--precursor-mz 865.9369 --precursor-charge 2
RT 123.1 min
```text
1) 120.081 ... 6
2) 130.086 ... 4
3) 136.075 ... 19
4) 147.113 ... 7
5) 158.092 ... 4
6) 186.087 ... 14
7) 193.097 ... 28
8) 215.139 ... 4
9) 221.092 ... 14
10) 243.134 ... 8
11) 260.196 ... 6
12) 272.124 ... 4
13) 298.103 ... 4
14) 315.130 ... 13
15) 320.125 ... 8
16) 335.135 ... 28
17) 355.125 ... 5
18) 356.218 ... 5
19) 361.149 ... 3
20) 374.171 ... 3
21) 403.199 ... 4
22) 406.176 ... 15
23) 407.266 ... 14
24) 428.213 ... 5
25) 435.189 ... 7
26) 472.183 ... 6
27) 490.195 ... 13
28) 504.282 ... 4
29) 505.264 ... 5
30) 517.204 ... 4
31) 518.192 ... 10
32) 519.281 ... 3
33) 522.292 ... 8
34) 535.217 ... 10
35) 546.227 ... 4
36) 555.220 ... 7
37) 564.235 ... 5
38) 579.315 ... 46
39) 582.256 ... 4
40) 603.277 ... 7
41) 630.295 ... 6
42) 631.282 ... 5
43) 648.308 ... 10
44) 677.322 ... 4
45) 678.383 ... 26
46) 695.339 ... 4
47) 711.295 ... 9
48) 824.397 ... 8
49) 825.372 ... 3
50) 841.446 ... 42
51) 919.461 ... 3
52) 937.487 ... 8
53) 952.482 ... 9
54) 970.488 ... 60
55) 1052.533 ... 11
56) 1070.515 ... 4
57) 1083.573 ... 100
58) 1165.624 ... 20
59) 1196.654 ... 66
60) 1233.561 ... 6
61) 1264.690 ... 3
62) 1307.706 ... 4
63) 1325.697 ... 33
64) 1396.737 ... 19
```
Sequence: GYNAEIIEYVGDFIK 0.99
Mods: none
Molecular formula: C81H119N17O25
Calculated mass: 1729.8563 Da
Mass error: +1.7 ppm
Share of listed intensity explained: 80%
Bond coverage: 13 of 14
Precursor neutral mass: 1729.859 Da
What each peak is:
147.113: y1
260.196: y2
407.266: y3
522.292: y4
579.315: y5
678.383: y6
841.446: y7
970.488: y8
1083.573: y9
1196.654: y10
1325.697: y11
1396.737: y12
221.092: b2
335.135: b3
406.176: b4
535.217: b5
130.086: y1-17
504.282: y4-18
505.264: y4-17
952.482: y8-18
517.204: b5-18
518.192: b5-17
630.295: b6-18
193.097: a2
158.092: NA-28 internal
186.087: NA internal
215.139: EI-28 internal
243.134: EI internal
272.124: VGD internal
315.130: NAE internal
320.125: GDF internal
356.218: EII internal
428.213: NAEI internal
435.189: YVGD internal
519.281: IIEY internal
120.081: imm F
136.075: imm Y

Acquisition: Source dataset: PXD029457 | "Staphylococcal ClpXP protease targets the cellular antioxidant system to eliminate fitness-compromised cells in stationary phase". Sample from Staphylococcus aureus. 100 µg protein reduced (DTT), alkylated (iodoacetamide), trypsin digested, C18 cleaned; 500 ng on 50 cm PepMap C18 nanoLC, 155 min gradient; Orbitrap Fusion Lumos DDA, HCD, MS1 120k, MS2 30k. Protease: trypsin. The measurements were made on Orbitrap Fusion Lumos.